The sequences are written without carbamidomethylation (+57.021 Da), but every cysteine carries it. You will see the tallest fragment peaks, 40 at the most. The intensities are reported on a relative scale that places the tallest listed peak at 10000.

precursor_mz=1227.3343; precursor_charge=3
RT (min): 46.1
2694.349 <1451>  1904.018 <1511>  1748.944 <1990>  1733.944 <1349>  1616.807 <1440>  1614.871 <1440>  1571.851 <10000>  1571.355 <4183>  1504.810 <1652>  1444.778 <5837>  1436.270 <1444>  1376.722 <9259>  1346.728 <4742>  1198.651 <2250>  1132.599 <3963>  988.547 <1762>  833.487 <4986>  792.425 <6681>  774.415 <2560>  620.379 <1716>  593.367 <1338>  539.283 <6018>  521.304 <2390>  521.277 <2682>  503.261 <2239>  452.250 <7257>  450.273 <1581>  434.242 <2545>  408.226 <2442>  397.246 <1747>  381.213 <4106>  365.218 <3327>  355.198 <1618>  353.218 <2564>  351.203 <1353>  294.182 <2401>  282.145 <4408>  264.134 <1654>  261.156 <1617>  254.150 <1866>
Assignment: SPPVASPGVPVPSLVSFSAGLTQKPFPSDGGVVLFNK, probability 90%
Mods: none | Calculated monoisotopic mass: 3678.9661 Da | Share of listed intensity explained: 91% | Bonds covered: 15 of 36 | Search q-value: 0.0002 | Protein: EMILIN-2 (EMILIN2, A0A0B8RTQ8) | Residues: 839-875 | Measured neutral mass: 3678.981 Da | Stretches of unproven order: S1-P3, P7-V9, P10-V11, P12-A19, G20-Q23, P25-F26, P27-D29, G30-V32, N36-K37
Matched peaks: y31^2+i 1571.851 | y13 1376.722 | b5 452.250 | b9 792.425 | b6 539.283 | y28^2 1444.778 | y8 833.487 | y26^2 1346.728 | b3 282.145 | y31^2 1571.355 | b4 381.213 | y11 1132.599 | PPVA internal 365.218 | b6-H2O 521.277 | a4 353.218 | b9-H2O 774.415 | b5-H2O 434.242 | y3 408.226 | PPV internal 294.182 | y4 521.304 | a3 254.150 | b11 988.547 | VPSL internal 397.246 | y5 620.379 | b3-H2O 264.134 | y14 1504.810 | PVAS internal 355.198 | y2 261.156 | PGVPV internal 450.273 | y18 1904.018 | y28-NH3^2 1436.270 | y32^2 1614.871 | PGVP internal 351.203 | PVPSLV internal 593.367

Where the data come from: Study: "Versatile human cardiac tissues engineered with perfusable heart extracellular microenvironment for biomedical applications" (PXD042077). Material from Sus scrofa domesticus was analysed. Proteins were digested with trypsin. Run on Q Exactive HF, fragmented with HCD.